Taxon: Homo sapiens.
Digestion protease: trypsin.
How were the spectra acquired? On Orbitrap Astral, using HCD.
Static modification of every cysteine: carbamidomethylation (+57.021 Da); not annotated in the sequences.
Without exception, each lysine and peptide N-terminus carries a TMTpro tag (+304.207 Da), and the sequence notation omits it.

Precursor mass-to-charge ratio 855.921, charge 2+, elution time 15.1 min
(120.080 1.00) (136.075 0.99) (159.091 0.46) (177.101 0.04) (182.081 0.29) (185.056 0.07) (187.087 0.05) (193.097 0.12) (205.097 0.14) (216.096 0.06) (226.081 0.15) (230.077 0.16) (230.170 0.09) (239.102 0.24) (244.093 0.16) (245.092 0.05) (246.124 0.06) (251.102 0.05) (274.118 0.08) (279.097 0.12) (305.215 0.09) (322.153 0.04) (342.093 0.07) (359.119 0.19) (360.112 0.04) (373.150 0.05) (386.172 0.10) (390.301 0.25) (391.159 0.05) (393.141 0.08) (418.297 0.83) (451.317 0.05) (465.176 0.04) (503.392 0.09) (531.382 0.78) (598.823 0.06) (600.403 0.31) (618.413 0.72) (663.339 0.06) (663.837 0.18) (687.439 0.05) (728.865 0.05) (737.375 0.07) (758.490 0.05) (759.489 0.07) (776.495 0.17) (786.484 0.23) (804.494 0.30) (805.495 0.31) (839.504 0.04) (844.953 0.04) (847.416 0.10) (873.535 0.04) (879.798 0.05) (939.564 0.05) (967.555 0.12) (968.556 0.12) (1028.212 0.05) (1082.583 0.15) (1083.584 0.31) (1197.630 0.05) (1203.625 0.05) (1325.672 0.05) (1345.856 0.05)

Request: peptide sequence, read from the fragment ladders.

The precursor ion at m/z 855.921 carries charge 2+, so its neutral mass is 1709.827 Da.

y ions in order from the C-terminus, measured from water plus a proton (19.018):
y1 182.081: +163.063 = Y
y2 239.102: +57.021 = G
y3 386.172: +147.070 = F
Delta (MH+ - last y): 1324.66 = an open gap

b ladder, starting at 1.007 for a proton, read from the N-terminus:
b1 418.297: +417.290 = L/I with the terminal +304.21
b2 531.382: +113.085 = L/I
b3 618.413: +87.031 = S
b4 804.494: +186.081 = W
b5 967.555: +163.061 = Y
b6 1082.583: +115.028 = D
b8 1325.672: +243.089 = perhaps D + Q, or E + N, or G + W (order unknown)
The whole peptide (MH+ - H2O) lies 367.15 above the last b ion, matching an open gap

That gives LLSWYD[243.089]FGY; these steps do not settle the rest. L stands for leucine or isoleucine, which have the same mass.

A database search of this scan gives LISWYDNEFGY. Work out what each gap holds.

Gap 243.089 -> NE (243.086)
Whole peptide: calculated 1709.826 Da, measured 1709.827.

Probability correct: 99%
Peak identities: 182.081 y1, 239.102 y2, 386.172 y3, 418.297 b1, 531.382 b2, 618.413 b3, 804.494 b4, 967.555 b5, 1082.583 b6, 1325.672 b8, 600.403 b3-H2O, 786.484 b4-H2O, 390.301 a1, 503.392 a2, 776.495 a4, 939.564 a5, 847.416 p-NH3^2+, 177.101 FG-CO internal, 205.097 FG internal, 216.096 NE-CO internal, 226.081 NE-H2O internal, 230.077 DN internal, 244.093 NE internal, 246.124 SW-CO internal, 251.102 YD-CO internal, 274.118 SW internal, 279.097 YD internal, 359.119 DNE internal, 373.150 NEF-H2O internal, 391.159 NEF internal, 393.141 YDN internal, 465.176 WYD internal, 120.080 imm(F), 136.075 imm(Y), 159.091 imm(W), 305.215 intact tag, 968.556 b5 M+1